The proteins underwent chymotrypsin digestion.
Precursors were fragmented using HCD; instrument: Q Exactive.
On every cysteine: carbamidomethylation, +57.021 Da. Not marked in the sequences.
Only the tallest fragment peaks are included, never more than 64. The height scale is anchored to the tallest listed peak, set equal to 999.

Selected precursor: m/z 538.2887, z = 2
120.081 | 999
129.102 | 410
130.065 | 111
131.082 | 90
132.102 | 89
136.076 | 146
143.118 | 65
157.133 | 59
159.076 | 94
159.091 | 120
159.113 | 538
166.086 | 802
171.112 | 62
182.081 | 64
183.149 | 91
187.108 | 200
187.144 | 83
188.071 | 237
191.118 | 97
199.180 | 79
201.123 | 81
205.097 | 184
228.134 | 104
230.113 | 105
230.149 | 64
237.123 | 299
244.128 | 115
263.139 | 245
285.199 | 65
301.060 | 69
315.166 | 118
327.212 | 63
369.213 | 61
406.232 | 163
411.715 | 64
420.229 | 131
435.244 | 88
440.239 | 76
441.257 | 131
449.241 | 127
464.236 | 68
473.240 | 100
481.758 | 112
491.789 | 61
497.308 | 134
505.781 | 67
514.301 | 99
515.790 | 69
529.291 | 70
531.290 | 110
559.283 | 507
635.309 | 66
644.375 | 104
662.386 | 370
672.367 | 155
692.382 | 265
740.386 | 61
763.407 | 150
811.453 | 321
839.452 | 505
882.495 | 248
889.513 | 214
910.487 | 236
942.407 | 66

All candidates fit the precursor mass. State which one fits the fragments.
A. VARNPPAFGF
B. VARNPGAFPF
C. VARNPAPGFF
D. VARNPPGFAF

Option D: VARNPPGFAF. Matches (b and y ions) = 6 for A, 7 for B, 7 for C and 9 for D.

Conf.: high, 99%
Peak labels:
120.081,imm(F)
143.118,a2
166.086,y1
171.112,b2
237.123,y2
327.212,b3
411.715,b8-NH3++
420.229,b8++
441.257,b4
692.382,b7
811.453,a8
839.452,b8
882.495,a9
910.487,b9